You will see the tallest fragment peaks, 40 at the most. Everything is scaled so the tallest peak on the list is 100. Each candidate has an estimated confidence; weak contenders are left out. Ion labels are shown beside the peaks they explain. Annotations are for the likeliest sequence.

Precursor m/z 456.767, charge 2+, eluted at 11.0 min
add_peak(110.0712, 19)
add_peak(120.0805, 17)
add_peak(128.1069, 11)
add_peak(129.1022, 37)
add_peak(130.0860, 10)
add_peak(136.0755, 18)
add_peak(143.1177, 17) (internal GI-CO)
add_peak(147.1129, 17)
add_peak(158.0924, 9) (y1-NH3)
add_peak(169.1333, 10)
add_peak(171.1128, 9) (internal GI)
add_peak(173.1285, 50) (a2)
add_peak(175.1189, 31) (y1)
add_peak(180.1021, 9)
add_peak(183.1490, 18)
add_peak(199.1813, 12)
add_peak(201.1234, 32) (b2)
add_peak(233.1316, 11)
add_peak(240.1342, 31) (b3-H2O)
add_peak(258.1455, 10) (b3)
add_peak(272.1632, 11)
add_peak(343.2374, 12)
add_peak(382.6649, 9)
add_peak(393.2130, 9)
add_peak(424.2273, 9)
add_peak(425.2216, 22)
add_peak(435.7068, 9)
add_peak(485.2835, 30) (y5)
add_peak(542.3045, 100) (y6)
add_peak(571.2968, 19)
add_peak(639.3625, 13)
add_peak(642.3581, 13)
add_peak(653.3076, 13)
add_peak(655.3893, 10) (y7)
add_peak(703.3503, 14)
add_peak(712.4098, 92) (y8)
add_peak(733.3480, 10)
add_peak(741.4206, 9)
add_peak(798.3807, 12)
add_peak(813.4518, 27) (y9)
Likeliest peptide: VTGIGPAAAR (confident, 99%)
PTMs: none | Chemical formula: C39H69N13O12 | Calculated mass: 911.5189 Da | Matched intensity: 55% | Backbone bonds with an ion: 6 of 9 | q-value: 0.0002 | Observed mass: 911.519 Da | Order not fixed by the main ion series: P6-A9

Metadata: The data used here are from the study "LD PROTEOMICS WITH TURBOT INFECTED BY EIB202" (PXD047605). The biological source of the sample is Scophthalmus maximus. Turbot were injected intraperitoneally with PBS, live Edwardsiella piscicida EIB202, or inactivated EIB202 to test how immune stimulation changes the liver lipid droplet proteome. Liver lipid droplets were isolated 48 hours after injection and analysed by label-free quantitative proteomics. The sample: material: liver lipid droplets; time: 48 hours post-injection; treatment: PBS injection (control). The digestion used trypsin. Peptides were fragmented with HCD and the spectra were recorded on Q Exactive HF.